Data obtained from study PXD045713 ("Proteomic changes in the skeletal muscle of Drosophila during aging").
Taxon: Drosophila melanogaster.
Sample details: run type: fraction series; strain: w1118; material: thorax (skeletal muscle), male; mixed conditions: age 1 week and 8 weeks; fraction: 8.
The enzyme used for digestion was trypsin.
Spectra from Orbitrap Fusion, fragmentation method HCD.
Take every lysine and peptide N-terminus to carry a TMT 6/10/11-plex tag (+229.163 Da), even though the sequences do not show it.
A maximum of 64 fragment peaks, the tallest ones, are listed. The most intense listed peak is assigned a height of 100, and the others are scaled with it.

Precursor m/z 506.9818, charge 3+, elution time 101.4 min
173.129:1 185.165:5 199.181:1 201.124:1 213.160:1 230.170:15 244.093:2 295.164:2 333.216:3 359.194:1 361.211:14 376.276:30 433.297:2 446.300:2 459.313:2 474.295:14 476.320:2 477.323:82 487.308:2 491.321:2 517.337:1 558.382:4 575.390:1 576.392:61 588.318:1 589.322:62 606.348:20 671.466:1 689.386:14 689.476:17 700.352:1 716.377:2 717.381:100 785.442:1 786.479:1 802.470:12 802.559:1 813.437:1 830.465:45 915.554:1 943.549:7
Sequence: MIDQLLVTK (99%)
Modifications: only the fixed ones
Calculated mass: 1517.9257 Da
Precursor mass error: -1.4 ppm
Bonds covered: 8 of 8
Observed mass: 1517.924 Da
Order not fixed by the main ion series: none
Fragment matches: 173.129: int. VT-CO; 185.165: int. LV-CO; 201.124: int. VT; 213.160: int. LV; 230.170: whole tag; 244.093: int. DQ; 333.216: a1+; 361.211: b1+; 376.276: y1+; 446.300: a2+; 459.313: y2-H2O+; 474.295: b2+; 477.323: y2+; 558.382: y3-H2O+; 576.392: y3+; 589.322: b3+; 671.466: y4-H2O+; 689.386: a4+; 689.476: y4+; 700.352: b4-NH3+; 717.381: b4+; 802.470: a5+; 802.559: y5+; 813.437: b5-NH3+; 830.465: b5+; 915.554: a6+; 943.549: b6+